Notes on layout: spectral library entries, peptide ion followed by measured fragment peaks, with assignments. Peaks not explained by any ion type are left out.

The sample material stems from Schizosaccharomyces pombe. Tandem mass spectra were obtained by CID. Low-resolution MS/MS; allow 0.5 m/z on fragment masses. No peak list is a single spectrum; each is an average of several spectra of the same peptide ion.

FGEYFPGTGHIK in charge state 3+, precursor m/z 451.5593
177.10:5.1 "a2"
205.10:20.2 "b2"
334.10:12.7 "b3"
355.30:100.0 "y7++"
428.90:21.7 "y8++"
469.20:8.6 "a4"
497.20:34.2 "b4"
498.40:8.1 "b4 M+1"
510.30:24.5 "y9++"
547.40:5.9 "b10++"
555.40:11.5 "y5"
575.00:36.0 "y10++"
603.50:63.6 "y11++"
612.40:27.5 "y6"
613.50:7.3 "y6 M+1"
616.30:7.9 "a5"
626.30:8.8 "b5-H2O"
644.30:30.0 "b5"
645.30:9.9 "b5 M+1"
691.40:29.6 "y7-H2O"
692.50:10.5 "y7-H2O M+1"
709.40:48.8 "y7"
710.50:16.2 "y7 M+1"
Match probability: 99%

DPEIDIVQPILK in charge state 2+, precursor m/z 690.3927
324.20:6.1 "b3-H2O"
342.10:25.5 "b3"
427.20:7.4 "a4"
455.30:31.3 "b4"
470.40:66.6 "y4"
552.20:6.1 "b5-H2O"
570.20:21.7 "b5"
581.30:13.8 "y5-NH3"
598.40:32.6 "y5"
681.10:53.4 "precursor-H2O++"
683.30:5.2 "b6"
697.50:5.5 "y6"
782.40:52.3 "b7"
783.40:6.2 "b7 M+1"
810.50:20.1 "y7"
910.40:43.2 "b8"
911.50:8.3 "b8 M+1"
925.50:100.0 "y8"
926.60:22.3 "y8 M+1"
1038.70:15.8 "y9"
1120.60:5.2 "b10"
1233.60:16.8 "b11"
Match probability: 99%

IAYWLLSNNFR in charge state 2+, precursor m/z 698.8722
322.20:14.7 "y2"
436.30:21.3 "y3"
534.30:31.1 "b4"
550.30:42.7 "y4"
619.40:20.0 "a5 or y5-H2O"
637.20:100.0 "y5"
647.30:62.4 "b5"
648.40:16.0 "b5 M+1"
690.20:61.8 "precursor-H2O++"
750.30:76.5 "y6"
760.40:51.9 "b6"
761.40:13.4 "b6 M+1"
847.50:15.1 "b7"
863.50:33.3 "y7"
864.60:14.2 "y7 M+1"
1049.60:16.6 "y8"
1075.60:13.9 "b9"
Match probability: 99%

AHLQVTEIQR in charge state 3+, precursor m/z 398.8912
175.20:10.7 "y1"
208.90:8.5 "y3++ or b2"
273.20:5.9 "y4++"
303.20:36.8 "y2"
316.90:17.1 "b6-H2O++"
323.70:26.9 "y5++"
325.70:81.4 "b6++"
373.10:9.8 "y6++"
381.30:62.2 "b7-H2O++"
390.20:76.0 "b7++"
393.00:100.0 "precursor-H2O+++"
416.20:54.9 "y3"
446.70:28.1 "b8++"
450.20:9.3 "b4"
484.80:10.2 "y8-H2O++"
510.70:10.7 "b9++"
545.30:76.5 "y4"
546.40:6.1 "y4 M+1"
549.30:27.6 "b5"
646.30:16.1 "y5"
650.50:9.5 "b6"
779.40:13.6 "b7"
Match probability: 99%

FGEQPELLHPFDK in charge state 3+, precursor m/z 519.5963
205.10:11.1 "b2"
334.20:7.3 "b3"
444.30:2.8 "b4-H2O"
462.20:15.4 "b4"
506.30:17.9 "y4"
548.50:100.0 "y9++"
612.40:7.0 "y10++"
625.30:2.5 "y5-H2O"
643.40:7.8 "y5"
644.40:3.1 "y5 M+1"
668.10:27.8 "y11-H2O++"
677.00:24.8 "y11++"
705.60:60.0 "y12++"
756.40:4.6 "y6"
801.40:2.6 "b7"
869.50:4.8 "y7"
1095.60:5.9 "y9"
1096.60:3.4 "y9 M+1"
Match probability: 99%